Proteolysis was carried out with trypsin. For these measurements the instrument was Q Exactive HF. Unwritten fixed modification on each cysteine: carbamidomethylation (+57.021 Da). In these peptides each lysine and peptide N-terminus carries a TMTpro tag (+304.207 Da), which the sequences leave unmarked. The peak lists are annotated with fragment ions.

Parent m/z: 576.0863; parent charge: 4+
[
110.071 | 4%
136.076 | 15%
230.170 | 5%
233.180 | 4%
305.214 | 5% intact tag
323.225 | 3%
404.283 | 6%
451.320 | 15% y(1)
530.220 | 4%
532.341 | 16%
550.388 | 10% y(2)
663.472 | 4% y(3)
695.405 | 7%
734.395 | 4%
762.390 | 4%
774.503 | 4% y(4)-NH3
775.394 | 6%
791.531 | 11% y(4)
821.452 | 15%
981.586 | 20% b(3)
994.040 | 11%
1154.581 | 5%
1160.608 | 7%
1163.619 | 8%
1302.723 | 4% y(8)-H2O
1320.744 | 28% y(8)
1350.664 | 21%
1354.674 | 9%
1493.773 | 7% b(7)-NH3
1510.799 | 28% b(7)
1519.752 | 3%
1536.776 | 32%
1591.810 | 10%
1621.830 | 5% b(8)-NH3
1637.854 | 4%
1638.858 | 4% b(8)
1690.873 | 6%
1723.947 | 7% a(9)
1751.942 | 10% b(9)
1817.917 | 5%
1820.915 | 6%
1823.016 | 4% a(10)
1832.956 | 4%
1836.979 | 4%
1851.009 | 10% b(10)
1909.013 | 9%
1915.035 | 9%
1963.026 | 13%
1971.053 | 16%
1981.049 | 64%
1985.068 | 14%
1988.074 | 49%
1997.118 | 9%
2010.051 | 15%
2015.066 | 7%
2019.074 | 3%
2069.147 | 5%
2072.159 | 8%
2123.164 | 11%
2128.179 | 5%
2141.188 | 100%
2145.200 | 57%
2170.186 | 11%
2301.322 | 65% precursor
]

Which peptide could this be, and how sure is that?
1. EKDEREDQLVK (prob. 0.99)

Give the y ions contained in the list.
y1, y2, y3, y4 and y8.